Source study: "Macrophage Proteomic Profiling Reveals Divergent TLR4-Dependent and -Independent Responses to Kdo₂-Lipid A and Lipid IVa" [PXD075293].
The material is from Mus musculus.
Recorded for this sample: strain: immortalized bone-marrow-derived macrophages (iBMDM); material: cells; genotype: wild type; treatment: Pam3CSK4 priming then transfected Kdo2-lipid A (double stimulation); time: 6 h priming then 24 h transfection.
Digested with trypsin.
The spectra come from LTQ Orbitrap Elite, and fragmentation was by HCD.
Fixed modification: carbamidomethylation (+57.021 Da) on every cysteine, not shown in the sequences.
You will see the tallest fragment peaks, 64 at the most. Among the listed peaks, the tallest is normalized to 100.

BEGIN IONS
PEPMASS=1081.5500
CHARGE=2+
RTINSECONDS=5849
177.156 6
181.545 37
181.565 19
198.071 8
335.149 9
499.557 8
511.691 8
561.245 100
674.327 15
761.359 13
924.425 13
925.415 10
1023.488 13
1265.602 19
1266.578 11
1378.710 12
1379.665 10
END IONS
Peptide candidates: {"VAEGSVQIINQVYSIPECR": "probable"}
Modified residues: only the fixed ones
Error: +0.8 ppm
Intensity explained: 59%
Bond coverage: 7 of 18
Protein: Hexokinase-3 (Hk3, Q3TRM8)
Position in protein: 553-571
Taxon: Mus musculus
Neutral mass: 2161.085 Da
Residues the ladder does not order: V1-I9, N10-Q11, P16-E17, C18-R19
Annotation: 335.149 is y2, 561.245 is y4, 674.327 is y5, 761.359 is y6, 924.425 is y7, 1023.488 is y8, 1265.602 is y10